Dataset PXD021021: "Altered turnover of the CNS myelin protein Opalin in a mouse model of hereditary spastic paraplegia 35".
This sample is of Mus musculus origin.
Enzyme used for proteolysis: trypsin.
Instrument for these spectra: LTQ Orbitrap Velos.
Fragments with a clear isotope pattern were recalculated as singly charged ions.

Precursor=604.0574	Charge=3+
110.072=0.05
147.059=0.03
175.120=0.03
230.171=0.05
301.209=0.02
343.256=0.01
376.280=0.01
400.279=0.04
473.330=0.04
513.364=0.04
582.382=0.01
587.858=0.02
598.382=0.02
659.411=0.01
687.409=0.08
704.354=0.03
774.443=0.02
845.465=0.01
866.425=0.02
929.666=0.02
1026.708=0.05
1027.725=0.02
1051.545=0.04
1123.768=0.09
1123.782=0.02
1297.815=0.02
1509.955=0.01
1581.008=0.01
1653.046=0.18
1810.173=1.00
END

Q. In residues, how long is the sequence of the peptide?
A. Residue count: 10.

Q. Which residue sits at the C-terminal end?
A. That is lysine (K).

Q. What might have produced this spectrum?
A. [TMT6plex]-AVLC[Propionamide]PPPVK[TMT6plex]K[TMT6plex]
How sure: very strong

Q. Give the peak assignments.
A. y(1) = 376.280, y(4) = 929.666, y(5) = 1026.708, y(6) = 1123.768, y(7) = 1297.815, y(9) = 1509.955, b(1) = 301.209, b(2) = 400.279, b(3) = 513.364, b(4) = 687.409, a(4) = 659.411, p-NH3^3 = 598.382, p = 1810.173, tag ion = 230.171

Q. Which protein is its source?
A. Ras-related C3 botulinum toxin substrate 1 (Rac1, P63001), residues 175 to 184; the same sequence is also encoded elsewhere (other genes: 1).